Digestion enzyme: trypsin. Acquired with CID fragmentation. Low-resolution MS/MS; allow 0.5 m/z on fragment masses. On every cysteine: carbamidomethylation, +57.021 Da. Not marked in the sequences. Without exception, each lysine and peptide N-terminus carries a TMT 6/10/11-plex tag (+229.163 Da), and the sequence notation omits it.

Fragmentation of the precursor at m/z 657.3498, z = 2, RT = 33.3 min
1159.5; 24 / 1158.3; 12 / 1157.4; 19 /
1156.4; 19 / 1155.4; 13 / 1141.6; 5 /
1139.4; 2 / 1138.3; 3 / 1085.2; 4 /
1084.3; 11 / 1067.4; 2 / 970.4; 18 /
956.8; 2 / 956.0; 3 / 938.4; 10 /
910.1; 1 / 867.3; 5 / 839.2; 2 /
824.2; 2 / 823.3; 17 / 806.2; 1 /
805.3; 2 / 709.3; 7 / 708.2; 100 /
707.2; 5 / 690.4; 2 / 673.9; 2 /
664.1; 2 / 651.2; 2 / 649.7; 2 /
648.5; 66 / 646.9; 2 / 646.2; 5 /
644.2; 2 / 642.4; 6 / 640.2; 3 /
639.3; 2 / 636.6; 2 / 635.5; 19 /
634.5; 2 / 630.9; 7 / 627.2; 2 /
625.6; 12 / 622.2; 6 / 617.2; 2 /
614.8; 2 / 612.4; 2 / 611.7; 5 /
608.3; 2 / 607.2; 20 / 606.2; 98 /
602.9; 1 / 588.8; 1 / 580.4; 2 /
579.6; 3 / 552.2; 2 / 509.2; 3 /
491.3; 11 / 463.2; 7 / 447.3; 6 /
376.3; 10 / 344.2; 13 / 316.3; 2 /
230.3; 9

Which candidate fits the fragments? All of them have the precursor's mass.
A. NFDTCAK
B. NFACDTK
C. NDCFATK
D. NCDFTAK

NFDTCAK, labeled A.

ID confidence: confident
Fragment annotation: y1 = 376.3, y2 = 447.3, y4 = 708.2, y5 = 823.3, y6 = 970.4, b1 = 344.2, b2 = 491.3, b3 = 606.2, b4 = 707.2, b5 = 867.3, b6 = 938.4, y5-H2O = 805.3, a1 = 316.3, a2 = 463.2, precursor-H2O 2+ = 648.5, y4 13C = 709.3, y5-H2O 13C = 806.2, y5 13C = 824.2